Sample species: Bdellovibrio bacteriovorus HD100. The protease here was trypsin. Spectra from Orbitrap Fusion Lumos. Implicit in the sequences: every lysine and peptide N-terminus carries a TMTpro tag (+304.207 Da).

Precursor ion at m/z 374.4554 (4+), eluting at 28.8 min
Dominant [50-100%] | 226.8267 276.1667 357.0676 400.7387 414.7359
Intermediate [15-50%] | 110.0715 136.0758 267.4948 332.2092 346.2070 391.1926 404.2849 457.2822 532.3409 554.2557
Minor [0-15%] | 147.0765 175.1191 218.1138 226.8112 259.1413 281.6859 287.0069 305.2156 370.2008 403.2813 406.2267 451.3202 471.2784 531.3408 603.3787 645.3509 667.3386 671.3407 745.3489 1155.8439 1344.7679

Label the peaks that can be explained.
y_1 = 175.1191, y_2 = 276.1667, y_3 = 391.1926, y_4 = 554.2557, y_5 = 667.3386, b_2^2 = 281.6859, b_3^2 = 346.2070, b_4^2 = 414.7359, b_5^2 = 471.2784, y_2-17 = 259.1413, b_4-17^2 = 406.2267, p-17^4 = 370.2008, immonium H = 110.0715, immonium Y = 136.0758, intact tag = 305.2156

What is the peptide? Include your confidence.
TREHLYDTR
Confidence in the match: firm, 99%
Could also be: none in contention

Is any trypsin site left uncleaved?
After R2; 1 in total.

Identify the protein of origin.
Cytochrome c domain-containing protein (Bd3821, Q6MGV0), residues 512 to 520.

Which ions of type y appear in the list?
y1, y2, y3, y4 and y5.

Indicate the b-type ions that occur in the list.
b2, b3, b4 and b5.